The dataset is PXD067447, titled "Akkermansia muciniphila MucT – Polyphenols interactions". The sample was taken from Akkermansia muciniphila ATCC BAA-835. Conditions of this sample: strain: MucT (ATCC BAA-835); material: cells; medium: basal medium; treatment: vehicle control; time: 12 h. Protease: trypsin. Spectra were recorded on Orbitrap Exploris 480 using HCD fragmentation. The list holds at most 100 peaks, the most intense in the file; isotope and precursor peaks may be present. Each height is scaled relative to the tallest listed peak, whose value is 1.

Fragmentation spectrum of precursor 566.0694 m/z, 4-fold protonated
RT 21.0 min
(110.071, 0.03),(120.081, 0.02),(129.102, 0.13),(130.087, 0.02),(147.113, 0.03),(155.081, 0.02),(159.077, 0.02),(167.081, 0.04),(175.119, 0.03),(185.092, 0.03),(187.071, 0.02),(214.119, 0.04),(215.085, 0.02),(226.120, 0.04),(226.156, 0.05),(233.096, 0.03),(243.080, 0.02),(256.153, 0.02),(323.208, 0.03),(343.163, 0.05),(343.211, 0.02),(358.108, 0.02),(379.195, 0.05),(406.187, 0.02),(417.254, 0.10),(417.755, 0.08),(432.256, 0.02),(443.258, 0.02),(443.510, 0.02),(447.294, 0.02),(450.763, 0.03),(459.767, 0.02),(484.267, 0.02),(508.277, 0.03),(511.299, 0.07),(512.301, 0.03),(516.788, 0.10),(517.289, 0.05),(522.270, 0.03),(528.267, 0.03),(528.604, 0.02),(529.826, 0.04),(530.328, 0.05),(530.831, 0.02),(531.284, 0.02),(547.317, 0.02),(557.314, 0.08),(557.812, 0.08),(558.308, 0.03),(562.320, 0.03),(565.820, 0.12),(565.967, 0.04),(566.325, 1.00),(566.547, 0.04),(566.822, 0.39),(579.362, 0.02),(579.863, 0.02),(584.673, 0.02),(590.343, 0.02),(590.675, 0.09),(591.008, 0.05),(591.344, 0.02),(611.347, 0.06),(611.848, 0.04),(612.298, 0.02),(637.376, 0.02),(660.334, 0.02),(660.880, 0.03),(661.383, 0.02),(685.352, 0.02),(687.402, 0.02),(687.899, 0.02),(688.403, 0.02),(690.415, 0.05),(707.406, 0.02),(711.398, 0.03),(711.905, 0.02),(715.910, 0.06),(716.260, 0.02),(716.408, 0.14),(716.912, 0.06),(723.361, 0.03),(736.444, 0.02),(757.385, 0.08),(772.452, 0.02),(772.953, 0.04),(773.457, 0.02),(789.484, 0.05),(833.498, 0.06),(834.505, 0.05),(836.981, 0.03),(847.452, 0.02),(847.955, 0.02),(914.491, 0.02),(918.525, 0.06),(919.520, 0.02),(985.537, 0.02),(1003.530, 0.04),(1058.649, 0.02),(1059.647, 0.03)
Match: GENAKVQLTVQADRHNIVIR
Conf.: strong, 90%
Next best: none
Modifications: none
Elemental formula: C96H165N33O30
Calculated mass: 2260.2400 Da
Matched intensity: 7%
Cleavages seen: 6 of 19
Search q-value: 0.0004
Organism: Akkermansia muciniphila
Precursor neutral mass: 2260.248 Da
Peak identities: 611.347 y10++ | 611.848 y10++ M+1 | 110.071 imm. H | 711.398 y12++ | 660.880 y11++ | 175.119 y1 | 547.317 y9++ | 711.905 y12++ M+1 | 159.077 a2 | 661.383 y11++ M+1 | 187.071 b2
Likely interfering peptide: EMDDPGAIGTDVPKPPKPAPAR, 4+, precursor 565.54. Ions: 343.211 y3 | 511.299 y5 | 716.260 b7 | 736.444 y7 | 833.498 y8 | 1058.649 y10